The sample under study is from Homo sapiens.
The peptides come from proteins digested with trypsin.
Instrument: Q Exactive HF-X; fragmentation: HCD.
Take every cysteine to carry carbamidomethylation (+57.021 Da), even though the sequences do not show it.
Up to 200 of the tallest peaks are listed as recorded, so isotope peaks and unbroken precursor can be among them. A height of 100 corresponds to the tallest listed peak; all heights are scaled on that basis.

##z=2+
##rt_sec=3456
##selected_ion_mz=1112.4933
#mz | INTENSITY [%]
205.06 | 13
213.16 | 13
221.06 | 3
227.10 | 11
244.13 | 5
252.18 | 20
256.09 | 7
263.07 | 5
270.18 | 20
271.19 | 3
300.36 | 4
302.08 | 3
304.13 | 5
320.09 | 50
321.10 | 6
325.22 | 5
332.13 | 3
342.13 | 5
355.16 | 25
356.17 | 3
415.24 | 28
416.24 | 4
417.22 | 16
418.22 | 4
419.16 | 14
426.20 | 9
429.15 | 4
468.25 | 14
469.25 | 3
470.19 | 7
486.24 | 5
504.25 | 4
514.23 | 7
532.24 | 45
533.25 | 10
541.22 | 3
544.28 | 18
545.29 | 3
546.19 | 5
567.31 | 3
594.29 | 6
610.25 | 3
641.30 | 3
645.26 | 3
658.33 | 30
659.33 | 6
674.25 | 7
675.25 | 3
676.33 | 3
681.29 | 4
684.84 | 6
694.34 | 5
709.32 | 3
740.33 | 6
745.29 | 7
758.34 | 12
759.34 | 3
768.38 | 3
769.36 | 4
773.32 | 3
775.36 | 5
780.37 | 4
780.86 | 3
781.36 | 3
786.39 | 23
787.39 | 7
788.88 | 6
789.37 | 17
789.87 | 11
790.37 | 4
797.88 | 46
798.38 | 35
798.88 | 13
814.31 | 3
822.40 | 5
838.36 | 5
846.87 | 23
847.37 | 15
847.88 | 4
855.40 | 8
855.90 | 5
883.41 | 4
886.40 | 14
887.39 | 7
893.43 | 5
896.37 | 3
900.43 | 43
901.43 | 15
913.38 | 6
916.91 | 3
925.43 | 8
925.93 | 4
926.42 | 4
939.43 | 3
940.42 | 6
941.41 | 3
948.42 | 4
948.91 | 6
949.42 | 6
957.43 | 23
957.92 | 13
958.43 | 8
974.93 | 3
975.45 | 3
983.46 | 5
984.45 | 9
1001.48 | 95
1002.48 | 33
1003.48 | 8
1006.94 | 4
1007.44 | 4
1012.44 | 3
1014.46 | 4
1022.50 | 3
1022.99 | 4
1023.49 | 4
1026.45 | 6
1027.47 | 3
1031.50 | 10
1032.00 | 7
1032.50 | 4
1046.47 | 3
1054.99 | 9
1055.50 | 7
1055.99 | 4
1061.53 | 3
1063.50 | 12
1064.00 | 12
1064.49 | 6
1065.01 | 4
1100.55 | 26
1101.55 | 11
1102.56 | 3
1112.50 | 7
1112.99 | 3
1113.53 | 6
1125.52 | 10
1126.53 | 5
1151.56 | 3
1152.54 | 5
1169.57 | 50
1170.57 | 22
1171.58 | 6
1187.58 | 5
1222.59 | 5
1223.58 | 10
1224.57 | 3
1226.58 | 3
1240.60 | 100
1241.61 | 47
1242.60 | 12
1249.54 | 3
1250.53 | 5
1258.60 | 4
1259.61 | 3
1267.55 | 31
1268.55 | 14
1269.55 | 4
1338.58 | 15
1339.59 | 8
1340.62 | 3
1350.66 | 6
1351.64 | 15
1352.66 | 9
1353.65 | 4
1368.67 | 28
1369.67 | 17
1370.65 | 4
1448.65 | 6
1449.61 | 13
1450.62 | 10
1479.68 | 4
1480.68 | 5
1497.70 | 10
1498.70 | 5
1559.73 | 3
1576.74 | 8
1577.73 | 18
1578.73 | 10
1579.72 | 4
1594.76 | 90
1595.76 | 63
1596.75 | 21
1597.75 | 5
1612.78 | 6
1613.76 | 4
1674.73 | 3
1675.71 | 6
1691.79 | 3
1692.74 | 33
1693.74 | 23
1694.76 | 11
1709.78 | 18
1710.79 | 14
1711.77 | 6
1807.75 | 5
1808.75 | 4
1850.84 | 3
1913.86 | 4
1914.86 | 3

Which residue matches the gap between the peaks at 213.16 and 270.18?
Observed difference: 57.02. Matching residue: glycine (G). Residue mass: 57.02.

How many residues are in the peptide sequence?
19 residues long.

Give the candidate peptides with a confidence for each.
1) LVGM[Oxidation]DPEQAS[Phospho]VTNQNEYAR[Label:13C(6)] 0.99

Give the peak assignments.
* 1240.60 = y11-98
* 1001.48 = y8
* 1594.76 = y14-98
* 1595.76 = y14-98 M+1
* 320.09 = internal-GM[Oxidation]D
* 1169.57 = y10-98
* 1241.61 = y11-98 M+1
* 797.88 = y14-98^2
* 532.24 = b5
* 900.43 = y7
* 798.38 = y14-98^2 M+1
* 1002.48 = y8 M+1
* 1692.74 = y14
* 1267.55 = y10
* 658.33 = y5
* 415.24 = y3
* 1368.67 = y12-98
* 1100.55 = y9
* 355.16 = internal-PEQ
* 846.87 = y14^2
* 1693.74 = y14 M+1
* 957.43 = b9
* 786.39 = y6
* 1170.57 = y10-98 M+1
* 1596.75 = y14-98 M+2
* 270.18 = b3
* 252.18 = y2
* 544.28 = y4
* 1709.78 = y15-98
* 1369.67 = y12-98 M+1
* 417.22 = b4
* 1338.58 = y11
* 847.37 = y14^2 M+1
* 901.43 = y7 M+1
* 419.16 = internal-VGM[Oxidation]D
* 468.25 = b5-64
* 1268.55 = y10 M+1
* 1710.79 = y15-98 M+1
* 886.40 = b8
* 213.16 = b2
* 798.88 = y14-98^2 M+2
* 1449.61 = y12-17
* 205.06 = internal-GM[Oxidation]
* 1064.00 = precursor-98^2 M+1
* 1242.60 = y11-98 M+2
* 1063.50 = precursor-98^2
* 758.34 = b7
* 227.10 = internal-PE
* 1101.55 = y9 M+1
* 1694.76 = y14 M+2
* 1497.70 = y13-98
* 1450.62 = y12-17 M+1
* 533.25 = b5 M+1
* 1125.52 = b11-98
* 426.20 = internal-PEQA
* 984.45 = y8-17
* 958.43 = b9 M+1
* 1339.59 = y11 M+1
* 855.40 = y15-98^2
* 1003.48 = y8 M+2
* 514.23 = b5-18
* 787.39 = y6 M+1
* 470.19 = internal-DPEQ
* 887.39 = b8 M+1
* 1171.58 = y10-98 M+2
* 1064.49 = precursor-98^2 M+2
* 321.10 = internal-GM[Oxidation]D M+1
* 740.33 = b7-18
* 684.84 = y12-98^2
* 659.33 = y5 M+1
* 940.42 = b9-17
* 1026.45 = b10-98
* 1675.71 = y14-17
* 263.07 = internal-M[Oxidation]D
* 1126.53 = b11-98 M+1
* 855.90 = y15-98^2 M+1
* 822.40 = b8-64
* 1807.75 = y15
* 304.13 = internal-VGM[Oxidation]
* 838.36 = y14-17^2
* 1498.70 = y13-98 M+1
* 694.34 = b7-64
* 1597.75 = y14-98 M+3
* 983.46 = y8-18
* 342.13 = internal-DPE
* 847.88 = y14^2 M+2
* 769.36 = y6-17
* 1913.86 = y17-98
* 883.41 = y7-17
* 1808.75 = y15 M+1
* 418.22 = b4 M+1
* 1269.55 = y10 M+2
* 416.24 = y3 M+1
* 504.25 = a5
* 1340.62 = b13-98
* 356.17 = internal-PEQ M+1
* 1249.54 = y10-18
* 768.38 = y6-18
* 1914.86 = y17-98 M+1
* 1226.58 = b12-98
* 1102.56 = y9 M+2
* 271.19 = b3 M+1
* 469.25 = b5-64 M+1
* 545.29 = y4 M+1
* 1674.73 = y14-18
* 939.43 = b9-18
* 641.30 = y5-17
* 759.34 = b7 M+1

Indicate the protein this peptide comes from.
Palmitoyltransferase ZDHHC20 (ZDHHC20, Q5W0Z9), residues 296 to 314.

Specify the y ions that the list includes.
y2, y3, y4, y5, y6, y7, y8, y9, y10, y11, y14 and y15.

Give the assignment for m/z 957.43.
Assignment for m/z 957.43: b9, i.e. the first 9 residues (LVGMDPEQA), charge 1+.